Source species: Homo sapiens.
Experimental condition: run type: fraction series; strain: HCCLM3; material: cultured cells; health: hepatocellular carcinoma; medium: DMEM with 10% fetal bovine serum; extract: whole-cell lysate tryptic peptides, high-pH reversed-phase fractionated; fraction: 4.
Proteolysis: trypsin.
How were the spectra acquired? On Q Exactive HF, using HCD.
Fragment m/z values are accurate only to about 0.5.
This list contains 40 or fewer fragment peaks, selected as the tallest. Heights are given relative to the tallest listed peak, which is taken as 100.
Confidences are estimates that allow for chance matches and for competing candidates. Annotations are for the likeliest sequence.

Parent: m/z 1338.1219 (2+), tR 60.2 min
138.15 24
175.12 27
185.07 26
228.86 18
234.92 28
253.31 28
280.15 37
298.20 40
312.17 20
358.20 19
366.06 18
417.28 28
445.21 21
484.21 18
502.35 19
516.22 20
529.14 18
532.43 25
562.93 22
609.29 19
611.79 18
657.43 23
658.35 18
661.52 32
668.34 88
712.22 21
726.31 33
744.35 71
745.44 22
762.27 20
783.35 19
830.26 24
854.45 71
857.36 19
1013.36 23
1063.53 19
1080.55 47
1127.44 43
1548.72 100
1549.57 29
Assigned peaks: 175.12 = y1, 185.07 = b2, 280.15 = b3-18, 298.20 = b3, 358.20 = y3-17, 417.28 = a4, 445.21 = b4, 532.43 = b5, 609.29 = y5, 661.52 = b6, 726.31 = y13^2, 744.35 = b7-18, 745.44 = b7-18 isotope, 762.27 = b7, 854.45 = y8, 857.36 = b8-18, 1063.53 = y10-17 or y19-18^2, 1080.55 = y10, 1127.44 = b10, 1548.72 = y14, 1549.57 = y14 isotope
Plausible peptides:
  SPLFSETIHDPNPC(cam)PESSASFLSR: high, 99%
Molecular formula: C116H175N31O40S
Calculated monoisotopic mass: 2674.2333 Da
Precursor error: -1.5 ppm
Matched intensity: 62%
Backbone bonds with an ion: 12 of 23
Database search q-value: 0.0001
Species: Homo sapiens
Residues the ladder does not order: S1-P2, I8-D10, N12-C14, P15-E16, S17-A19, S20-S23